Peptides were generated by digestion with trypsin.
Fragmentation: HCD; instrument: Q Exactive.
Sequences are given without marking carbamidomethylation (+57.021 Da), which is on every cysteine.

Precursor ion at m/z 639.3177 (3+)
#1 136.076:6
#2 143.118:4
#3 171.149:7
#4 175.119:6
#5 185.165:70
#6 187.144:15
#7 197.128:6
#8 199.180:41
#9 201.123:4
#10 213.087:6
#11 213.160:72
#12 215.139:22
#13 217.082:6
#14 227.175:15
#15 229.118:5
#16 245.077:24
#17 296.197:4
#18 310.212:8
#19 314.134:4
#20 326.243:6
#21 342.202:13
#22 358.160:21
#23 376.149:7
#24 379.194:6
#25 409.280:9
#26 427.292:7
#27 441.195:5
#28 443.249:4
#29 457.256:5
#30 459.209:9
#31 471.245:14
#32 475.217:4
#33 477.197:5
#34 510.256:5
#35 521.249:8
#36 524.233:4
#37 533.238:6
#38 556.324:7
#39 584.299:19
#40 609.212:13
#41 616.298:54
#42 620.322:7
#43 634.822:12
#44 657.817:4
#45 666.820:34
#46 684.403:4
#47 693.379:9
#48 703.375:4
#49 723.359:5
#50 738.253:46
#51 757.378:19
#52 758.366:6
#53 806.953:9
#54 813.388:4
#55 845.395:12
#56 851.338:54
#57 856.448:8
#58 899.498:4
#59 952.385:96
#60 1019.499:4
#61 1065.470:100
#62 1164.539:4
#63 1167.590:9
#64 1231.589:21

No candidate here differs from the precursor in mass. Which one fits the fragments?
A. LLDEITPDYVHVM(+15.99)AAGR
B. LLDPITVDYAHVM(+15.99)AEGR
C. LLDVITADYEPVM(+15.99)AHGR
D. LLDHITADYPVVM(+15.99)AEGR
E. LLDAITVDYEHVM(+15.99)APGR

A (LLDEITPDYVHVM(+15.99)AAGR).

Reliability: 0.90
Fragment ions:
  136.076 Y immonium
  175.119 y1
  199.180 a2
  227.175 b2
  314.134 int(TPD)
  342.202 b3
  358.160 int(LDE)
  376.149 int(PDY)
  379.194 y7 2+
  443.249 a4
  459.209 int(DEIT)
  471.245 b4
  475.217 int(PDYV)
  477.197 int(TPDY)
  510.256 y9 2+
  521.249 y5
  584.299 y11-CH4SO 2+
  616.298 y11 2+
  620.322 y6
  634.822 y12-CH4SO 2+
  657.817 y12-H2O 2+
  666.820 y12 2+
  693.379 y7-CH4SO
  723.359 y13 2+
  757.378 y7
  845.395 y15 2+
  856.448 y8
  1019.499 y9
  1167.590 y11-CH4SO
  1231.589 y11